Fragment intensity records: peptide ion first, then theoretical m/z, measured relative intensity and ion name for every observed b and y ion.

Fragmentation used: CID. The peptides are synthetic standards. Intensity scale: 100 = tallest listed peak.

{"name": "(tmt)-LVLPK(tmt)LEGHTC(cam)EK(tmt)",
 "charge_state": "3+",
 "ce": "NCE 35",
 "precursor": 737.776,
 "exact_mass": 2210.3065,
 "mzs": [343.25, 376.28, 442.32, 452.23, 480.74, 505.32, 545.26, 555.41, 561.90, 601.81, 626.43, 652.46, 654.94, 665.35, 723.47, 766.40, 773.99, 780.43, 828.96, 854.01, 885.50, 903.46, 918.53, 935.04, 960.48, 1009.72, 1089.52, 1122.80, 1202.60, 1251.84, 1308.87, 1656.91],
 "intensities": [21.4, 21.4, 36.9, 2.4, 3.6, 22.6, 2.4, 42.8, 15.5, 1.2, 61.9, 4.8, 25.0, 22.6, 41.7, 27.4, 11.9, 4.8, 100.0, 7.1, 51.2, 9.5, 31.0, 36.9, 39.3, 3.6, 8.3, 2.4, 6.0, 8.3, 3.6, 2.4],
 "annotation": ["b1", "y1", "b2", "y5^2", "y6^2", "y2", "y7^2", "b3", "b6^2", "y8^2", "b7^2", "b4", "b8^2", "y3", "b9^2", "y4", "b10^2", "y9^2", "y10^2", "b11^2", "y11^2", "y5", "b12^2", "y12^2", "y6", "b5", "y7", "b6", "y8", "b7", "b8", "y10"]}

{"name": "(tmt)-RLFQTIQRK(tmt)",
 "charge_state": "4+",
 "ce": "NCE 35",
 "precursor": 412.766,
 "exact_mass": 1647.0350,
 "mzs": [193.64, 323.72, 330.72, 376.28, 387.26, 387.74, 424.93, 437.79, 438.27, 494.81, 501.82, 558.84, 575.35, 631.89],
 "intensities": [14.3, 7.1, 14.3, 35.7, 14.3, 28.6, 14.3, 35.7, 100.0, 35.7, 35.7, 35.7, 21.4, 7.1],
 "annotation": ["b1^2", "b3^2", "y3^2", "y1", "y4^2", "b4^2", "b8^3", "y5^2", "b5^2", "b6^2", "y6^2", "b7^2", "y7^2", "y8^2"]}

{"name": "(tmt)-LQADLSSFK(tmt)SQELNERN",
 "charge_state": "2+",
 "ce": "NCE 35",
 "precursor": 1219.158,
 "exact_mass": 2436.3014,
 "mzs": [343.25, 418.20, 471.31, 532.25, 542.35, 645.33, 657.38, 724.93, 747.40, 768.45, 770.46, 774.37, 790.92, 832.47, 834.43, 857.49, 890.97, 897.00, 902.43, 944.53, 948.49, 953.54, 984.01, 989.46, 1010.56, 1048.03, 1075.08, 1091.59, 1153.13, 1346.72, 1448.85, 1493.79, 1535.88, 1580.82, 1663.94, 1667.85, 1780.94, 1792.98, 1895.97, 1906.07, 1967.00],
 "intensities": [3.0, 1.0, 16.0, 3.0, 7.0, 11.0, 100.0, 4.0, 3.0, 2.0, 16.0, 5.0, 3.0, 5.0, 8.0, 23.0, 54.0, 8.0, 6.0, 13.0, 7.0, 5.0, 4.0, 21.0, 12.0, 7.0, 14.0, 11.0, 93.0, 9.0, 17.0, 6.0, 6.0, 10.0, 7.0, 16.0, 28.0, 17.0, 4.0, 6.0, 4.0],
 "annotation": ["b1", "y3", "b2", "y4", "b3", "y5", "b4", "b9^2", "y10^2", "b10^2", "b5", "y6", "y11^2", "b11^2", "y12^2", "b6", "y13^2", "b12^2", "y7", "b7", "y14^2", "b13^2", "y15^2", "y8", "b14^2", "y16^2", "b15^2", "b8", "b16^2", "y9", "b9", "y10", "b10", "y11", "b11", "y12", "y13", "b12", "y14", "b13", "y15"]}

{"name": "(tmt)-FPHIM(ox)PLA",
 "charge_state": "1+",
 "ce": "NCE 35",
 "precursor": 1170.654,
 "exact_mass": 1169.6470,
 "mzs": [377.24, 447.23, 560.31, 611.35, 697.37, 724.43, 794.42, 871.47, 968.52, 1081.61],
 "intensities": [9.0, 4.0, 2.0, 24.0, 5.0, 83.0, 100.0, 69.0, 4.0, 53.0],
 "annotation": ["b1", "y4", "y5", "b3", "y6", "b4", "y7", "b5", "b6", "b7"]}

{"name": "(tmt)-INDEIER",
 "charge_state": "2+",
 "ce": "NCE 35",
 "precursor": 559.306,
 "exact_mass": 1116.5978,
 "mzs": [175.12, 304.16, 343.25, 417.25, 457.30, 546.29, 572.32, 661.32, 701.37, 775.36, 814.45, 943.49],
 "intensities": [18.0, 2.0, 9.0, 29.0, 8.0, 85.0, 100.0, 4.0, 51.0, 17.0, 30.0, 51.0],
 "annotation": ["y1", "y2", "b1", "y3", "b2", "y4", "b3", "y5", "b4", "y6", "b5", "b6"]}

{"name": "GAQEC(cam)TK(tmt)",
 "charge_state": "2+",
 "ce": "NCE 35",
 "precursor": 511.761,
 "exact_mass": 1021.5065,
 "mzs": [257.12, 376.28, 383.70, 386.17, 447.73, 477.32, 483.25, 546.20, 637.35, 647.25, 766.40],
 "intensities": [13.0, 100.0, 4.0, 25.0, 50.0, 55.0, 9.0, 25.0, 54.0, 19.0, 38.0],
 "annotation": ["b3", "y1", "y4^2", "b4", "y5^2", "y2", "y6^2", "b5", "y3", "b6", "y4"]}

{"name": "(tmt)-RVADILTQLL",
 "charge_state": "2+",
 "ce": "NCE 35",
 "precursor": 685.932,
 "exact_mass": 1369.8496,
 "mzs": [245.19, 373.24, 386.27, 392.75, 449.29, 474.29, 485.34, 499.81, 556.38, 563.84, 587.38, 620.38, 671.40, 700.46, 784.49, 815.49, 897.57, 998.62, 1126.68],
 "intensities": [2.0, 2.0, 2.0, 2.0, 4.0, 1.0, 2.0, 9.0, 10.0, 81.0, 13.0, 100.0, 22.0, 2.0, 5.0, 3.0, 11.0, 6.0, 15.0],
 "annotation": ["y2", "y3", "b1", "b5^2", "b6^2", "y4", "b2", "b7^2", "b3", "b8^2", "y5", "b9^2", "b4", "y6", "b5", "y7", "b6", "b7", "b8"]}